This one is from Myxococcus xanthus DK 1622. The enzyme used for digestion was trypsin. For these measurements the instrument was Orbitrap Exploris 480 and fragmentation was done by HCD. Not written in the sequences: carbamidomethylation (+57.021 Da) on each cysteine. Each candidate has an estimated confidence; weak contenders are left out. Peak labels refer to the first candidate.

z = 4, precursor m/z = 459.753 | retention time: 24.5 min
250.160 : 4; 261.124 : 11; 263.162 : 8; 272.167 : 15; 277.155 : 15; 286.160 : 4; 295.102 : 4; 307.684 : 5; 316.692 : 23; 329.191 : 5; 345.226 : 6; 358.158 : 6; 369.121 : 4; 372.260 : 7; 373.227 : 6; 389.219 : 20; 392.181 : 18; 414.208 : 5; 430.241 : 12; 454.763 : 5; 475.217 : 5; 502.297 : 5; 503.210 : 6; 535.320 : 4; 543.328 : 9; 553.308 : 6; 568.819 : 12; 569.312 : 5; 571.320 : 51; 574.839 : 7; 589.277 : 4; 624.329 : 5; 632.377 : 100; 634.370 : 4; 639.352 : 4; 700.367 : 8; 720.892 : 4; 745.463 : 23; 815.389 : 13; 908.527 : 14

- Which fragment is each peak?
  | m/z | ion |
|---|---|
| 261.12 | int. PY |
| 277.16 | b5-H2O²⁺ |
| 286.16 | b5²⁺ |
| 316.69 | y5²⁺ |
| 329.19 | b3 |
| 358.16 | int. LED |
| 372.26 | y3 |
| 373.23 | y6²⁺ |
| 389.22 | int. PYK |
| 392.18 | int. DLY |
| 454.76 | y7²⁺ |
| 535.32 | y4 |
| 543.33 | a5 |
| 553.31 | b5-H2O |
| 568.82 | y9²⁺ |
| 571.32 | b5 |
| 624.33 | y10-H2O²⁺ |
| 632.38 | y5 |
| 700.37 | b6 |
| 745.46 | y6 |
| 815.39 | b7 |
| 908.53 | y7 |

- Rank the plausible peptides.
  ARTELEDLYLPYKPK
Probability: 0.99

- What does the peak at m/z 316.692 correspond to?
  m/z 316.692 corresponds to y5²⁺, i.e. the last 5 residues (PYKPK), charge 2+.

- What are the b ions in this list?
  b3, b5, b6 and b7.

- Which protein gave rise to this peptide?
  S1 RNA binding domain protein (MXAN_1391, Q1DCH5), residues 94 to 108.